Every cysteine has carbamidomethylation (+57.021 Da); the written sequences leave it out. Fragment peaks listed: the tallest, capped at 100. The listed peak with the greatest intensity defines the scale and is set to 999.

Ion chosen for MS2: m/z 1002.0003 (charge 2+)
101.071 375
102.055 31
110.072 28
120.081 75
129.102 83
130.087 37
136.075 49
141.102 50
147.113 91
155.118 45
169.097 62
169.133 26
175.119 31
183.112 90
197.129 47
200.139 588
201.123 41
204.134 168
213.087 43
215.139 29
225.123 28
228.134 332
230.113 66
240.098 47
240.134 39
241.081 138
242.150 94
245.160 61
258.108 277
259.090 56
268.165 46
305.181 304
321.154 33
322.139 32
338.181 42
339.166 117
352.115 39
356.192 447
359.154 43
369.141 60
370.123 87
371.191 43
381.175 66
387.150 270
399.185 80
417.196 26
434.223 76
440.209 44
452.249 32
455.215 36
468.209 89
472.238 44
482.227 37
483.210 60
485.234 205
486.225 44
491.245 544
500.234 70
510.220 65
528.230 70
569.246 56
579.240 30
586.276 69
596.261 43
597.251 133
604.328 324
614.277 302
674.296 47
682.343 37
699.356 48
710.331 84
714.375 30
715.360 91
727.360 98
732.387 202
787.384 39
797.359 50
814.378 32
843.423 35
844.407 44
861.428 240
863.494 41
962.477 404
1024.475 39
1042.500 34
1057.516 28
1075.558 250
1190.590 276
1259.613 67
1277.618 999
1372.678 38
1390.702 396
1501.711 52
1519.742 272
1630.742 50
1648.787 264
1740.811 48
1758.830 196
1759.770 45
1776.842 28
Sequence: NLQQEISDLTEQLGETGK (prob. 50%) or NLQQEISDLTEQIGETGK (prob. 50%)
Precursor neutral mass: 2001.986 Da
Assigned peaks for the leading candidate: 147.113 [y1] | 204.134 [y2] | 305.181 [y3] | 434.223 [y4] | 491.245 [y5] | 604.328 [y6] | 732.387 [y7] | 861.428 [y8] | 962.477 [y9] | 1075.558 [y10] | 1190.590 [y11] | 1277.618 [y12] | 1390.702 [y13] | 1519.742 [y14] | 228.134 [b2] | 356.192 [b3] | 129.102 [y1-H2O] | 130.087 [y1-NH3] | 417.196 [y4-NH3] | 714.375 [y7-H2O] | 715.360 [y7-NH3] | 843.423 [y8-H2O] | 844.407 [y8-NH3] | 1259.613 [y12-H2O] | 1758.830 [y16-NH3] | 338.181 [b3-H2O] | 339.166 [b3-NH3] | 596.261 [b5-NH3] | 200.139 [a2] | 183.112 [int(IS-H2O)] | 197.129 [int(LT-H2O)] | 201.123 [int(IS)] | 215.139 [int(LT)] | 230.113 [int(QE-CO)] | 240.098 [int(QE-H2O)] | 242.150 [int(LQ)] | 258.108 [int(QE)] | 359.154 [int(TEQ)] | 371.191 [int(QEI)] | 472.238 [int(LTEQ)] | 101.071 [Imm-Q] | 102.055 [Imm-E]

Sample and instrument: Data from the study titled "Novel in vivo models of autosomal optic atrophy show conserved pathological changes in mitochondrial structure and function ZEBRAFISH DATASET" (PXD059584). This sample is of Danio rerio origin. Sample conditions: material: larval heads. Enzymatic digestion was performed using trypsin. For these measurements the instrument was Q Exactive. Fragment m/z values are singly charged equivalents where a charge could be assigned, and as recorded otherwise.